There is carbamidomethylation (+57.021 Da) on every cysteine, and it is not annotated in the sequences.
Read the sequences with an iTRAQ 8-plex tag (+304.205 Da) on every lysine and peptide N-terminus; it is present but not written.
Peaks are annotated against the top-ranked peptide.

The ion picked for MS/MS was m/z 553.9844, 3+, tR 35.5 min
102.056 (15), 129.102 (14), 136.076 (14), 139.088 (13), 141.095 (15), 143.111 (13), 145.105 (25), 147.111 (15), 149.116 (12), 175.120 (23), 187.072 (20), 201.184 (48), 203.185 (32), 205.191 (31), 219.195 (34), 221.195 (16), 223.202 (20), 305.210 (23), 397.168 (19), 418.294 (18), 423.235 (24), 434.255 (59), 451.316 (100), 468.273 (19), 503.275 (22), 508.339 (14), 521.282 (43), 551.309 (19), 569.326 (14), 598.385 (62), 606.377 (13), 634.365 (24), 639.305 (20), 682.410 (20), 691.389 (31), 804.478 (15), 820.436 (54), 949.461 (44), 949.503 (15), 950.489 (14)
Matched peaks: 451.316 is y1, 598.385 is y2, 434.255 is b1, 820.436 is b5, 949.461 is b6, 521.282 is b2, 691.389 is b4, 634.365 is b3, 305.210 is tag ion, 503.275 is b2-H2O, 187.072 is GE internal, 102.056 is imm(E), 606.377 is a3
Possible peptides:
  ESLGEELFK | near certain
PTMs: only the fixed ones | Chemical formula: C61[13C]14H122N16[15N]2O23 | Intensity explained: 49% | Cleavages seen: 8 of 8 | From protein: Guanylate cyclase soluble subunit alpha-1 (GUCY1A1, A0ABI7XZ10) | Protein positions: 134-142 | Taxon: Felis catus | Observed mass: 1658.931 Da | Order taken from the database: none

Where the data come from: The material is from Felis catus. Conditions of this sample: time: 7 days post-infection. The digest was prepared with trypsin. Recorded on TripleTOF 5600.